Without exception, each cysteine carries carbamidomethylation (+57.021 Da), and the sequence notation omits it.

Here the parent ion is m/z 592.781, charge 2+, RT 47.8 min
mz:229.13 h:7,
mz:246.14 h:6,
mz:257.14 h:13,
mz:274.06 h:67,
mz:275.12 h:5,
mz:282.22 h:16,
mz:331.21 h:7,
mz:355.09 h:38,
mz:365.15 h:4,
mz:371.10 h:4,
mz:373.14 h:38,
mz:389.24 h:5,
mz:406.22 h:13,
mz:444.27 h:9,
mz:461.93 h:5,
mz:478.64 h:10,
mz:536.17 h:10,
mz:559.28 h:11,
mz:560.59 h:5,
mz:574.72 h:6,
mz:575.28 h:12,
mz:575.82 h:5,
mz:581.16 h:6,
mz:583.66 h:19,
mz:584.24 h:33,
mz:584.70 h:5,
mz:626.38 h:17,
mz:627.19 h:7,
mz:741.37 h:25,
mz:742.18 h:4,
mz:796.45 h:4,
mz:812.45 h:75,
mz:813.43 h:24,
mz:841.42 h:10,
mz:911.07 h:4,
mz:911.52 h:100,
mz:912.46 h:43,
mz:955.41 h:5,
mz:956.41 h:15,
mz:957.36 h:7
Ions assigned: 911.52 is y9; 812.45 is y8; 274.06 is b2; 912.46 is y9 13C; 373.14 is b3; 584.24 is prec-H2O++; 741.37 is y7; 813.43 is y8 13C; 626.38 is y6; 257.14 is b2-NH3; 406.22 is y4; 559.28 is b5; 536.17 is y10++; 444.27 is b4; 627.19 is y6 13C; 246.14 is a2; 389.24 is y4-NH3; 742.18 is y7 13C
Assignment: LCVADGYTTGK - firm, 99%
Modified residues: only the fixed ones | Formula: C50H81N13O18S | Share of listed intensity explained: 72% | Bonds covered: 6 of 10 | Organism: Prymnesium parvum | Observed mass: 1183.547 Da

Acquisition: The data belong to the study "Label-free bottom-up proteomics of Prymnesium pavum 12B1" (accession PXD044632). This one is from Prymnesium parvum. Conditions of this sample: strain: 12B1; material: lyophilized cell pellet; extract: tryptic peptides (urea/SDS lysate). Proteolytic enzyme: trypsin. Peptides were fragmented with CID and the spectra were recorded on Orbitrap Fusion. Fragment masses are of low resolution, good to about 0.5 m/z.